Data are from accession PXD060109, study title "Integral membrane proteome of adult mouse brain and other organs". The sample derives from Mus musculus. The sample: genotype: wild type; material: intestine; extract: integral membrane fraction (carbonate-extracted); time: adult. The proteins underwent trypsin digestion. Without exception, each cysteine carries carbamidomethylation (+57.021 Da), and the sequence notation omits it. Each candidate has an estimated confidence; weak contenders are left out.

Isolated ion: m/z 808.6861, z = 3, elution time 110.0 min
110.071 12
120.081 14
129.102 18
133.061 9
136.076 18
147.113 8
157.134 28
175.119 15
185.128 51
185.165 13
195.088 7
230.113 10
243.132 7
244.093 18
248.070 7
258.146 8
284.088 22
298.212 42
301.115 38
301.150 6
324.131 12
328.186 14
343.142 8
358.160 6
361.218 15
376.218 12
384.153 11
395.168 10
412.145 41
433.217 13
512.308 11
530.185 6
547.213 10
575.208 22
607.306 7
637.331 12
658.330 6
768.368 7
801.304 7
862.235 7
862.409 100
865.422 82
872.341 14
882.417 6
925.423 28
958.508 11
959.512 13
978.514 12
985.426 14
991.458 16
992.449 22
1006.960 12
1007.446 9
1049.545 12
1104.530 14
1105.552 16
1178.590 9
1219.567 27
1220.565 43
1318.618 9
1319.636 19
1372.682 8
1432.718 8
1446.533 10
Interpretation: [Gln->pyro-Glu]-QGDQYSCMVGHEALPMNFTQK
Estimated probability: 99%
Modified residues: cyclisation to pyroglutamate on the N-terminus | Elemental formula: C103H154N28O34S3 | Calculated mass: 2423.0344 Da | Mass error: +0.8 ppm | Neutral mass: 2423.036 Da | Order not shown by the fragments: Q1-D3, S6-V9, N17-F18, T19-Q20
Explained peaks:
- y1, 147.113
- y3, 376.218
- y5, 637.331
- y6, 768.368
- y7, 865.422
- y7^2+, 433.217
- y8, 978.514
- y9, 1049.545
- y10, 1178.590
- y11^2+, 658.330
- y12, 1372.682
- y16^2+, 925.423
- y17^2+, 1006.960
- b3, 284.088
- b4, 412.145
- b5, 575.208
- b13, 1446.533
- y1-H2O, 129.102
- y2-NH3, 258.146
- a4, 384.153
- a5, 547.213
- internal-GDQ, 301.115
- internal-GHE, 324.131
- internal-PMN, 343.142
- internal-GHEA, 395.168
- imm(H), 110.071
- imm(F), 120.081
- imm(Y), 136.076